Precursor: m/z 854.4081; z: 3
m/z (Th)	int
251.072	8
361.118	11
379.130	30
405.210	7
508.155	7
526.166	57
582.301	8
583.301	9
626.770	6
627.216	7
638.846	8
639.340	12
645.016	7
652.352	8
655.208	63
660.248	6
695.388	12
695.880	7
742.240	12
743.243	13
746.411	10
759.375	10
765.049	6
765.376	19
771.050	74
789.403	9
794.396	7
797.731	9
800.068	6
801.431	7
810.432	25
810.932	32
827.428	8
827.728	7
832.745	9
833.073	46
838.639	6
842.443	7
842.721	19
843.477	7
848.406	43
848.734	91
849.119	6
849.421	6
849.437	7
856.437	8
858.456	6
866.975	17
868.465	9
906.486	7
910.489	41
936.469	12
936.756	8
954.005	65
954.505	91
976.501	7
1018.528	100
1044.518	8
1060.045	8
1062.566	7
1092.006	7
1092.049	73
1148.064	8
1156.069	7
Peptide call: M(+31.99)SQM(+15.99)ESSIETIINIFHQYSVR
Certainty: strong
Also possible: none close
PTMs: dioxidation on M1 and oxidation on M4
Chemical formula: C109H173N29O38S2
Explained intensity: 77%
Backbone bonds with an ion: 13 of 20
Ion assignments:
y6 789.403
y7 936.469
y9++ 582.301
y10++ 638.846
y11++ 695.388
y13++ 810.432
y14++ 866.975
y15++ 910.489
y16++ 954.005
y17++ 1018.528
y18++ 1092.049
y19++ 1156.069
y19+++ 771.050
y20+++ 800.068
b2 251.072
b3 379.130
b4 526.166
b5 655.208
b6 742.240
y13-H2O++ 801.431
y14-NH3++ 858.456
y18-CH4SO++ 1060.045
b3-H2O 361.118
b4-H2O 508.155
a5 627.216
prec-CH4SO+++ 833.073
prec-H2O+++ 848.406
prec-NH3+++ 848.734
y13++ isotope 810.932
y16++ isotope 954.505

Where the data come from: The sample derives from Bos taurus. Sample conditions: material: feces; setting: rewilded free-ranging herd, forest and coastal foraging; extract: microbial cell protein, in-gel tryptic digest. Protein cleavage by trypsin. The measurements were made on timsTOF Pro.